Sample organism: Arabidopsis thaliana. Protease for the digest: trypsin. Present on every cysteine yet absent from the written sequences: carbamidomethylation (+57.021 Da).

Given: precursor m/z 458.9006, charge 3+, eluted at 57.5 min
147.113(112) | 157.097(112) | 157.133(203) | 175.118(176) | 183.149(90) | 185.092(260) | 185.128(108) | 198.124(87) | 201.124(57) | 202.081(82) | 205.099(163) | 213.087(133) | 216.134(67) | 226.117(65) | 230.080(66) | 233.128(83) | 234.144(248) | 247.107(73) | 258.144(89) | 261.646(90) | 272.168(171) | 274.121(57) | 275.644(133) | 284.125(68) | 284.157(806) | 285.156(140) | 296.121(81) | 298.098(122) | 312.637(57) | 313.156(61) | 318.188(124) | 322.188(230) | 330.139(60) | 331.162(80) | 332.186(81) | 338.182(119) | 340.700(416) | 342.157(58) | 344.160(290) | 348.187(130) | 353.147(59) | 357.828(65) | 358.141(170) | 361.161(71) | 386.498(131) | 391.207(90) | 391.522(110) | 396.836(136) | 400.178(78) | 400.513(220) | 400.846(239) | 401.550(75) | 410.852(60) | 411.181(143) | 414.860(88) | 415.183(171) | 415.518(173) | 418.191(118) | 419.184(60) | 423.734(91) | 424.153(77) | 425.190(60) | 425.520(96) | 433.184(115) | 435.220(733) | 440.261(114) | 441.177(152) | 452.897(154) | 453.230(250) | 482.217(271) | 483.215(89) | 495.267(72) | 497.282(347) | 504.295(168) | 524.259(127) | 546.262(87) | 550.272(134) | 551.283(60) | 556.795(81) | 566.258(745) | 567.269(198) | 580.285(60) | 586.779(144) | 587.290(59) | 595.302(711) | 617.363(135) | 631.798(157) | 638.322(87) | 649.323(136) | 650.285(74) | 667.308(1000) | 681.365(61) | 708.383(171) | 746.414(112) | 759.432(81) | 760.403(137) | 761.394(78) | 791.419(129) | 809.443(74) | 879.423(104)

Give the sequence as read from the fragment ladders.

Precursor neutral mass is 1373.680 Da (m/z 458.9006, charge state 3+).

From a start of water plus a proton (19.018), the y ions read from the C-terminal end:
y1 147.113: +128.095 = K
y2 234.144: +87.031 = S
y3 348.187: +114.043 = N
y4 435.220: +87.033 = S
y5 566.258: +131.038 = M
y6 667.308: +101.050 = T
Subtracting the last y ion from MH+: 707.38 = a gap that this step does not resolve

Take a proton (1.007) as the start and read the b series from the N-terminus:
b2 185.128: +184.121 = possibly A + L/I (order not shown)
b3 322.188: +137.060 = H
b4 482.217: +160.029 = C(+57.02)
b5 595.302: +113.085 = L/I
b6 708.383: +113.081 = L/I
b7 809.443: +101.060 = T

Sequence with mass gaps: [184.121]HCLLTMSNSK. Mass does not tell L from I, so L stands for either.

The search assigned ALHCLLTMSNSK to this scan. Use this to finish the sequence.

184.121 Da is AL, whose residues add up to 184.121.
Calculated mass 1373.680 Da; observed 1373.680 Da.

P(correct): 99%
Assignments: 147.113 y1, 234.144 y2, 348.187 y3, 435.220 y4, 566.258 y5, 667.308 y6, 185.128 b2, 322.188 b3, 482.217 b4, 595.302 b5, 708.383 b6, 809.443 b7, 216.134 y2-H2O, 331.162 y3-NH3, 418.191 y4-NH3, 650.285 y6-NH3, 586.779 y10-H2O^2, 791.419 b7-H2O, 157.133 a2, 452.897 precursor-H2O^3, 453.230 precursor-NH3^3, 411.181 int. LHC